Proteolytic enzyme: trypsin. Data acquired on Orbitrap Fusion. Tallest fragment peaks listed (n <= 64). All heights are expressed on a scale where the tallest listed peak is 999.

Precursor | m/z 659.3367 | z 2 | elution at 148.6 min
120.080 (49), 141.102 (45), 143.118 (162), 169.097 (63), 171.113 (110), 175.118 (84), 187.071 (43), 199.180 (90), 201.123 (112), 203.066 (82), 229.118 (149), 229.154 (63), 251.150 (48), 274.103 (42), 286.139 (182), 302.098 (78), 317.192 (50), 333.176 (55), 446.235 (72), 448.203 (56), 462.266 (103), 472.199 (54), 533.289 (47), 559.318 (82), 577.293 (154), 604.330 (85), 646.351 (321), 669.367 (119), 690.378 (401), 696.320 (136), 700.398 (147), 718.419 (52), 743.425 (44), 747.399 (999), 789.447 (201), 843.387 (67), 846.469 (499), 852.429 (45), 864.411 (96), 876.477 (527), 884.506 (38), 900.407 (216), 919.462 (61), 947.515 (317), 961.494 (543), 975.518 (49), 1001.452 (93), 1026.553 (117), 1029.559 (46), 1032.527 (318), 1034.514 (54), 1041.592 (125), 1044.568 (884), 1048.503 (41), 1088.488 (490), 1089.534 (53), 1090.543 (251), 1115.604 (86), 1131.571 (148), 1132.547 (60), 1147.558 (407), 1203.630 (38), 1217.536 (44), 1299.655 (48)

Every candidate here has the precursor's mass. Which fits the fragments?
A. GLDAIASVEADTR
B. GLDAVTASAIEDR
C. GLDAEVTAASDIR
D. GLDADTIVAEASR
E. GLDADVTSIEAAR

E fits best.

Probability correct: 0.99
Marked peaks: 747.40 (y7+), 961.49 (y9+), 846.47 (y8+), 1147.56 (y11+), 646.35 (y6+), 1032.53 (y10+), 286.14 (b3+), 143.12 (a2+), 171.11 (b2+), 175.12 (y1+), 559.32 (y5+), 302.10 (DAD internal), 446.24 (y4+), 472.20 (b5+), 317.19 (y3+)